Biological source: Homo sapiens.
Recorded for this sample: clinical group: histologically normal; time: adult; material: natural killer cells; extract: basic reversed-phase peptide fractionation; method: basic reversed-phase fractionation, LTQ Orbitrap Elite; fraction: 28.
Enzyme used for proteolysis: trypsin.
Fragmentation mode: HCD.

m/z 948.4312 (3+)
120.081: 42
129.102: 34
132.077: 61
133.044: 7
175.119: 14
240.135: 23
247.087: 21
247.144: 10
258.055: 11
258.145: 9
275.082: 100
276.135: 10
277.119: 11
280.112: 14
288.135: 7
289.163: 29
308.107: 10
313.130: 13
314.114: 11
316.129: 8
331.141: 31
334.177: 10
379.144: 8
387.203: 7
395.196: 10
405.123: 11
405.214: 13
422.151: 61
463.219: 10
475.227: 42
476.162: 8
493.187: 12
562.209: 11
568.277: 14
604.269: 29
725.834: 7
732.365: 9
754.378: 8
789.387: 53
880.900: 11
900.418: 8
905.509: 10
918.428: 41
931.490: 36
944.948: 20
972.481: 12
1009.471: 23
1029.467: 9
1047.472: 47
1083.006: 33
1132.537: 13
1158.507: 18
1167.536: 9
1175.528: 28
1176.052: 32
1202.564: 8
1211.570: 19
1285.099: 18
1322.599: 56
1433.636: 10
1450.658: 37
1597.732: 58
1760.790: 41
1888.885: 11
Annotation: 175.119 = y1, 289.163 = y2, 475.227 = y4, 604.269 = y5, 732.365 = y6, 789.387 = y7, 395.196 = y7 2+, 918.428 = y8, 1047.472 = y9, 1175.528 = y10, 1322.599 = y11, 1450.658 = y12, 725.834 = y12 2+, 1597.732 = y13, 1760.790 = y14, 880.900 = y14 2+, 1888.885 = y15, 944.948 = y15 2+, 1009.471 = y16 2+, 1083.006 = y17 2+, 1132.537 = y18 2+, 1176.052 = y19 2+, 1211.570 = y20 2+, 1285.099 = y21 2+, 275.082 = b2, 422.151 = b3, 493.187 = b4, 900.418 = y8-H2O, 1029.467 = y9-H2O, 1158.507 = y10-NH3, 1433.636 = y12-NH3, 1167.536 = y19-NH3 2+, 1202.564 = y20-H2O 2+, 258.055 = b2-NH3, 405.123 = b3-NH3, 476.162 = b4-NH3, 562.209 = b5-H2O, 247.087 = a2, 240.135 = EK-H2O internal, 247.144 = VF internal, 258.145 = EK internal, 276.135 = FQ internal, 277.119 = FE internal, 280.112 = C(cam)F-CO internal, 308.107 = C(cam)F internal, 334.177 = SVF internal, 379.144 = C(cam)FA internal, 387.203 = FEK-H2O internal, 405.214 = FEK internal, 463.219 = SVFE internal, 568.277 = FEKY internal, 120.081 = immonium F, 133.044 = immonium C(cam)
Interpretation: NC(cam)FASVFEKYFQFQEEGKEGENR (0.99)
Precursor error: +2.1 ppm | Explained intensity: 84% | Cleavages seen: 20 of 22 | Protein's organism: Homo sapiens | Observed mass: 2842.272 Da